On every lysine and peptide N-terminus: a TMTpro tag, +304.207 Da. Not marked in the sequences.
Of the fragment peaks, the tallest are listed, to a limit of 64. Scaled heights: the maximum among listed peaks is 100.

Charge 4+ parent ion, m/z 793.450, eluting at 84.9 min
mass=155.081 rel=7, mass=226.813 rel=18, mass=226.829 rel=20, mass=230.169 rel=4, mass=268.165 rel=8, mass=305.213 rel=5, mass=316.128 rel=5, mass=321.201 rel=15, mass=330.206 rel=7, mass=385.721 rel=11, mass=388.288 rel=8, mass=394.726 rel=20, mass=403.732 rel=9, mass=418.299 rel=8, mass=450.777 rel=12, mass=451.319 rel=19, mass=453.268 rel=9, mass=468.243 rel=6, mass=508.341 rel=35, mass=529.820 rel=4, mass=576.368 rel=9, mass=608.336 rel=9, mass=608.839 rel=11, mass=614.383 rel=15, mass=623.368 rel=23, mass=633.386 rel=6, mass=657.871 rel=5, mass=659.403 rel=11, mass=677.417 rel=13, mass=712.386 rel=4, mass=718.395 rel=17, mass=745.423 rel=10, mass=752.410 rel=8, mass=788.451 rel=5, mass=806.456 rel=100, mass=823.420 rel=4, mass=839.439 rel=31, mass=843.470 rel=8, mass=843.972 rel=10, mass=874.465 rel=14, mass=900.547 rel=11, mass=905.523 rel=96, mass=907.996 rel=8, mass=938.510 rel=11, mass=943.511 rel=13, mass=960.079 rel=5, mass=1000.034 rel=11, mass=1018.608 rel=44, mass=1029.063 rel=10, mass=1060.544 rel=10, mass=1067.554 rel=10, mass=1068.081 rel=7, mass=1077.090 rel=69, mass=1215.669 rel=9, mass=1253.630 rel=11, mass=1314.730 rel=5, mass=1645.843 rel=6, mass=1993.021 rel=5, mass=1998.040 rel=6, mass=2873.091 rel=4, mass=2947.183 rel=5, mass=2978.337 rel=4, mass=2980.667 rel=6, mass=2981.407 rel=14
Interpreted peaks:
| m/z | ion |
|---|---|
| 155.081 | internal PG |
| 268.165 | internal IPG |
| 305.213 | whole tag |
| 316.128 | internal WE |
| 418.299 | b1 |
| 451.319 | y1 |
| 468.243 | internal PGLAE |
| 508.341 | y2 |
| 576.368 | b3 |
| 623.368 | y3 |
| 633.386 | internal AEK |
| 659.403 | b4-H2O |
| 677.417 | b4 |
| 718.395 | y14³⁺ |
| 752.410 | y4 |
| 788.451 | b5-H2O |
| 806.456 | b5 |
| 839.439 | y5 |
| 843.470 | y9²⁺ |
| 843.972 | y9²⁺ 13C |
| 900.547 | internal PGLAEK |
| 905.523 | b6 |
| 907.996 | y10²⁺ |
| 938.510 | y6 |
| 943.511 | y11²⁺ |
| 1018.608 | b7 |
| 1067.554 | y7 |
| 1068.081 | y14-H2O²⁺ |
| 1077.090 | y14²⁺ |
| 1253.630 | y8 |
Proposed sequence: IGTTEVIPGLAEKWEVSEDGK
Est. probability: 0.99
Modified residues: only the fixed ones; Molecular formula: C124[13C]21H235N27[15N]6O44; Monoisotopic mass: 3169.7692 Da; Bond coverage: 17 of 20

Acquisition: Peptides were produced with trypsin as the protease. Instrument used: Orbitrap Fusion Lumos.